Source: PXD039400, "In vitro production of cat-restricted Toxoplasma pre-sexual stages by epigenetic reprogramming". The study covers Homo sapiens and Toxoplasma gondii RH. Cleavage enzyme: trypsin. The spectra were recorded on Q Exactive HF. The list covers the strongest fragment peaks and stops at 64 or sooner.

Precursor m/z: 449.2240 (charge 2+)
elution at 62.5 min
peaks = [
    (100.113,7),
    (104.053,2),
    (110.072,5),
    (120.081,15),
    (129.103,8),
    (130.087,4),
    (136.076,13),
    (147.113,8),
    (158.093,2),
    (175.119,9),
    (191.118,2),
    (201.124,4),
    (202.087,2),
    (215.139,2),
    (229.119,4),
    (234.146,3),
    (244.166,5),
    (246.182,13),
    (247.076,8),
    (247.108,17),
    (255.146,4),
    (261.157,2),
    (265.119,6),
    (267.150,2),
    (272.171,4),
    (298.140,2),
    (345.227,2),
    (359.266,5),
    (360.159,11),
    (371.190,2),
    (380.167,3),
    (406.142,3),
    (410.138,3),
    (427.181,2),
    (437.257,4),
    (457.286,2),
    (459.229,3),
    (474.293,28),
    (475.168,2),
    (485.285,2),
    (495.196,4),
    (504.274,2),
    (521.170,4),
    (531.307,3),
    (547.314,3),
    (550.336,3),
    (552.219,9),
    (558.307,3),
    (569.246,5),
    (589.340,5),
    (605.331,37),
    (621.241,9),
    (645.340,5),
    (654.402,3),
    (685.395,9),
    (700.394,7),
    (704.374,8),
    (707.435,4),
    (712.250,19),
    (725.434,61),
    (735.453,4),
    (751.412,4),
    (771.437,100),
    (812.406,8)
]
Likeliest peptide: EYMDIVK (prob. 0.99)
Modified residues: none
Calculated mass: 896.4314 Da
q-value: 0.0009
Peak identities: 147.113 is y1, 246.182 is y2, 359.266 is y3, 474.293 is y4, 605.331 is y5, 129.103 is y1-H2O, 130.087 is y1-NH3, 406.142 is b3-H2O, 521.170 is b4-H2O, 265.119 is a2, 360.159 is internal-MDI, 410.138 is internal-YMD, 459.229 is internal-MDIV, 104.053 is imm M, 136.076 is imm Y